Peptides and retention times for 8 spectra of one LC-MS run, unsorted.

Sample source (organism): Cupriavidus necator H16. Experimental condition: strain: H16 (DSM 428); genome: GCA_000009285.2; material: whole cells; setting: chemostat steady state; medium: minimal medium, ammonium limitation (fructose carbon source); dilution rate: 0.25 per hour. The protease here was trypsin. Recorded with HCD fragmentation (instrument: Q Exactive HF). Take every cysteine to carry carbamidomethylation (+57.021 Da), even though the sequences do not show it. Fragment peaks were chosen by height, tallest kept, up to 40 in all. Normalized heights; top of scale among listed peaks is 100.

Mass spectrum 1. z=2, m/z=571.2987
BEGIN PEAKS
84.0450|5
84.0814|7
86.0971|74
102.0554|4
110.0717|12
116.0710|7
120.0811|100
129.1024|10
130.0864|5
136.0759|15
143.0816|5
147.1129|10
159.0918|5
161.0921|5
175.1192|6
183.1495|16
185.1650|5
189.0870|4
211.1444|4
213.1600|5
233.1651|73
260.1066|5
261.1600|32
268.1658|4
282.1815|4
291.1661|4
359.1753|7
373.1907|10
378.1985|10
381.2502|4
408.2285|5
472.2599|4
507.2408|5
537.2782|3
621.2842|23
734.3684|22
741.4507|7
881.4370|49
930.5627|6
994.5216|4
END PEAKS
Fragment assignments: y1 at 147.1129, y3 at 291.1661, y4 at 378.1985, y5 at 507.2408, y6 at 621.2842, y7 at 734.3684, y8 at 881.4370, y9 at 994.5216, b2 at 261.1600, b3 at 408.2285, y1-18 at 129.1024, y1-17 at 130.0864, y7-17^2 at 359.1753, a2 at 233.1651, Imm-E-18 at 84.0450, Imm-K-17 at 84.0814, Imm-L/I at 86.0971, Imm-E at 102.0554, Imm-F at 120.0811
Rank 1: FLFLNESGSK
Certainty: 99%
Other contenders: none
Retention time: 46.6 min

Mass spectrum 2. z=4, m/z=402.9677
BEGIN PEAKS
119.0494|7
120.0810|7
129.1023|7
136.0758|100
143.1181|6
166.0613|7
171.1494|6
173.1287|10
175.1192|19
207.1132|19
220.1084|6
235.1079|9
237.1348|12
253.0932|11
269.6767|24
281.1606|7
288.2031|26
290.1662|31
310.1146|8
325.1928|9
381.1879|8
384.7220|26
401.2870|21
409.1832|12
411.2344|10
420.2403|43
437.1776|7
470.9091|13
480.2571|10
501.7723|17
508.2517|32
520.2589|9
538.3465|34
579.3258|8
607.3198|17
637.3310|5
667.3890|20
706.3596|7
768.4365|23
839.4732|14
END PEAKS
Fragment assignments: y1 at 175.1192, y2 at 288.2031, y3 at 401.2870, y4 at 538.3465, y4^2 at 269.6767, y5 at 667.3890, y6 at 768.4365, y6^2 at 384.7220, y7 at 839.4732, y7^2 at 420.2403, y8^2 at 501.7723, y11^2 at 637.3310, y12^3 at 470.9091, b5 at 508.2517, b6 at 607.3198, y5-18^2 at 325.1928, y7-18^2 at 411.2344, a2 at 171.1494, a5 at 480.2571, a6 at 579.3258, int. YA-28 at 207.1132, int. YA at 235.1079, int. VH at 237.1348, int. HD at 253.0932, int. HDG at 310.1146, int. VHDG at 409.1832, Imm-Y at 136.0758
Rank 1: VVHDGVYATEHLLR
Certainty: 99%
Other contenders: none
Retention time: 29.7 min

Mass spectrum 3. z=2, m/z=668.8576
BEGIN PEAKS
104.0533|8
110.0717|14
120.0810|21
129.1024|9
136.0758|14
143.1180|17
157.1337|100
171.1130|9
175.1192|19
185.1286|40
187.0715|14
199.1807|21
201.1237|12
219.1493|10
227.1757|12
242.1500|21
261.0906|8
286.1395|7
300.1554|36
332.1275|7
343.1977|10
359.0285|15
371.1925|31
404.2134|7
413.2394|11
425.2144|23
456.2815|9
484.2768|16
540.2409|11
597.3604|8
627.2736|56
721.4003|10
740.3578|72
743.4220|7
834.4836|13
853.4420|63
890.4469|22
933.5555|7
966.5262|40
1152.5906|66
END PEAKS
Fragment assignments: y1 at 175.1192, y3 at 425.2144, y4 at 540.2409, y5 at 627.2736, y6 at 740.3578, y7 at 853.4420, y8 at 966.5262, y10 at 1152.5906, b2 at 185.1286, b3 at 242.1500, b4 at 371.1925, b5 at 484.2768, b6 at 597.3604, a2 at 157.1337, a4 at 343.1977, a5 at 456.2815, int. IG-28 at 143.1180, int. IG at 171.1130, int. GE at 187.0715, int. LL-28 at 199.1807, int. LS at 201.1237, int. LL at 227.1757, int. IGE at 300.1554, int. IGEL at 413.2394, Imm-Y at 136.0758
Rank 1: AIGELLLSDYSR
Certainty: 99%
Other contenders: none
Retention time: 50.4 min

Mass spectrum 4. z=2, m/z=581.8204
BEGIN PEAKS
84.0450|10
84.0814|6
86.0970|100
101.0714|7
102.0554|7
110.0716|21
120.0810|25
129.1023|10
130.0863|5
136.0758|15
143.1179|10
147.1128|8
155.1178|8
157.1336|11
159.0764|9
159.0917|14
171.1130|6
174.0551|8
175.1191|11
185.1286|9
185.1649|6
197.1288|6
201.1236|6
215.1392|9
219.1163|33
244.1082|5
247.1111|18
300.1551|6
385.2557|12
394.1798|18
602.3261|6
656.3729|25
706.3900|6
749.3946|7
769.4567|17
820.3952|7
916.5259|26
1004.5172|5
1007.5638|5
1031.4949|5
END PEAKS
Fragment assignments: y1 at 175.1191, y3 at 385.2557, y6 at 656.3729, y7 at 769.4567, y8 at 916.5259, b2 at 247.1111, b3 at 394.1798, a2 at 219.1163, int. IG-28 at 143.1179, int. IG at 171.1130, Imm-L/I at 86.0970, Imm-F at 120.0810
Rank 1: M[+15.9949]VFIGVDLPR
Certainty: 99%
Other contenders: none
Retention time: 50.5 min

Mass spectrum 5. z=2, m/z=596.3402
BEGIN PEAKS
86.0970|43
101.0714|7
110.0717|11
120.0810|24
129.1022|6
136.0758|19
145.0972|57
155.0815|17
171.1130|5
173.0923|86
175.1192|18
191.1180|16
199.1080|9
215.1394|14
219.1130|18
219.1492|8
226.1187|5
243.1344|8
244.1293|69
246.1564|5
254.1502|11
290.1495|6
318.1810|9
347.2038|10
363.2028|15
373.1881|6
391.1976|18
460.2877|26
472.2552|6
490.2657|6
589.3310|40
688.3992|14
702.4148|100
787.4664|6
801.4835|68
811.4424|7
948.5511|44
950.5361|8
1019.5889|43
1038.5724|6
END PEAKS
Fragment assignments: y1 at 175.1192, y2 at 246.1564, y3 at 347.2038, y4 at 460.2877, y5 at 589.3310, y6 at 702.4148, y7 at 801.4835, y8 at 948.5511, y9 at 1019.5889, b2 at 173.0923, b3 at 244.1293, b4 at 391.1976, b5 at 490.2657, b2-18 at 155.0815, b3-18 at 226.1187, b4-18 at 373.1881, b5-18 at 472.2552, a2 at 145.0972, a4 at 363.2028, int. AF-28 at 191.1180, int. LT at 215.1394, int. AF at 219.1130, int. LE at 243.1344, int. AAF at 290.1495, int. AFV at 318.1810, Imm-L/I at 86.0970, Imm-F at 120.0810
Rank 1: TAAFVLELTAR
Certainty: 99%
Other contenders: none
Retention time: 50.8 min

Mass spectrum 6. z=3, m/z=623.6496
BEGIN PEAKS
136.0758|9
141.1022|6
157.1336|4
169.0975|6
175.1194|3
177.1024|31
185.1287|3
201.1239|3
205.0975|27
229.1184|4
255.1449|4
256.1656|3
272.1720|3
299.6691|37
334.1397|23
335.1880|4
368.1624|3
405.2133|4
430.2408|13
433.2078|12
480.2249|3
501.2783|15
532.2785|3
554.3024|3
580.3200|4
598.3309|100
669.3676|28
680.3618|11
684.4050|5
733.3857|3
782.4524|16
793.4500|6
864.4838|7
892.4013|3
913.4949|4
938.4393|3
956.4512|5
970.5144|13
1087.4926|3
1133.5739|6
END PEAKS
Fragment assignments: y1 at 175.1194, y2 at 272.1720, y4 at 430.2408, y5 at 501.2783, y6 at 598.3309, y6^2 at 299.6691, y7 at 669.3676, y7^2 at 335.1880, y8 at 782.4524, y9 at 913.4949, y10 at 970.5144, y11 at 1133.5739, b2 at 205.0975, b3 at 334.1397, b4 at 433.2078, b5 at 532.2785, b9 at 956.4512, b10 at 1087.4926, y2-17 at 255.1449, y6-18 at 580.3200, b9-18 at 938.4393, a2 at 177.1024, a4 at 405.2133, int. AP-28 at 141.1022, int. LA-28 at 157.1336, int. AP at 169.0975, int. LA at 185.1287, int. EV-28 at 201.1239, int. EV at 229.1184, int. VVG at 256.1656, int. GFY at 368.1624, Imm-Y at 136.0758
Rank 1: GFEVVGFYGMLAPAGTPR
Certainty: 99%
Other contenders: none
Retention time: 62.4 min

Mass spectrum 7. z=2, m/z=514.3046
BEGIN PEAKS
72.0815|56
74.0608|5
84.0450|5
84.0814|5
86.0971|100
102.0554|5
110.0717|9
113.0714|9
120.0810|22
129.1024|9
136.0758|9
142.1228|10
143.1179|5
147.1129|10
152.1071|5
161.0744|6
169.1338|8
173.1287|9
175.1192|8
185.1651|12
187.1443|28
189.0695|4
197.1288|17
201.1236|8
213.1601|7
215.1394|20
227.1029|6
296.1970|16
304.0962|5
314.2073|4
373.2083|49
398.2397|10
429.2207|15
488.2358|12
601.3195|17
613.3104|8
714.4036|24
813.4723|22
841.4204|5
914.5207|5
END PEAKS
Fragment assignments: y1 at 147.1129, y3 at 373.2083, y4 at 488.2358, y5 at 601.3195, y6 at 714.4036, y7 at 813.4723, y8 at 914.5207, b2 at 215.1394, b3 at 314.2073, y1-18 at 129.1024, b2-18 at 197.1288, b3-18 at 296.1970, a2 at 187.1443, int. TV-28 at 173.1287, int. VL-28 at 185.1651, int. TV at 201.1236, int. VL at 213.1601, int. PE at 227.1029, Imm-V at 72.0815, Imm-T at 74.0608, Imm-E-18 at 84.0450, Imm-K-17 at 84.0814, Imm-L/I at 86.0971, Imm-E at 102.0554
Rank 1: LTVLIDPEK
Certainty: 99%
Other contenders: none
Retention time: 41.0 min

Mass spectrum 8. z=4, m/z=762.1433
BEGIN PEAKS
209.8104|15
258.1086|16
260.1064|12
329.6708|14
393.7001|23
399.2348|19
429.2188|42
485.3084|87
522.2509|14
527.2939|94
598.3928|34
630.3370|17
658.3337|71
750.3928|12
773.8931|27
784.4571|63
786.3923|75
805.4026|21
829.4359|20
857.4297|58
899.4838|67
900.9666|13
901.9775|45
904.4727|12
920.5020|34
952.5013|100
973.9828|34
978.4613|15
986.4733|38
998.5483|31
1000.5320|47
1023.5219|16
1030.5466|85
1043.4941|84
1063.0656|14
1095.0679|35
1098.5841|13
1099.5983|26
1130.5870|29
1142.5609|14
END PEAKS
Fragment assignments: y5 at 485.3084, y6 at 598.3928, y8 at 784.4571, y9 at 899.4838, y10 at 1000.5320, y11 at 1099.5983, y15^2 at 750.3928, y17^2 at 901.9775, y18^2 at 952.5013, y20^2 at 1030.5466, y21^2 at 1095.0679, y22^2 at 1130.5870, b3 at 399.2348, b4 at 527.2939, b5 at 658.3337, b5^2 at 329.6708, b6 at 786.3923, b6^2 at 393.7001, b7 at 857.4297, b7^2 at 429.2188, b8 at 986.4733, b9 at 1043.4941, b9^2 at 522.2509, b10 at 1142.5609, b13^2 at 773.8931, b17^2 at 973.9828, b18^2 at 1023.5219, y18-64^2 at 920.5020, y20-64^2 at 998.5483, y21-64^2 at 1063.0656, y22-64^2 at 1098.5841, a5 at 630.3370, a7 at 829.4359, int. EQ at 258.1086, int. QM at 260.1064
Rank 1: RIEQMQAEGVTFRPGVM[+15.9949]VTDGELPAGIK
Certainty: 99%
Other contenders: none
Retention time: 42.5 min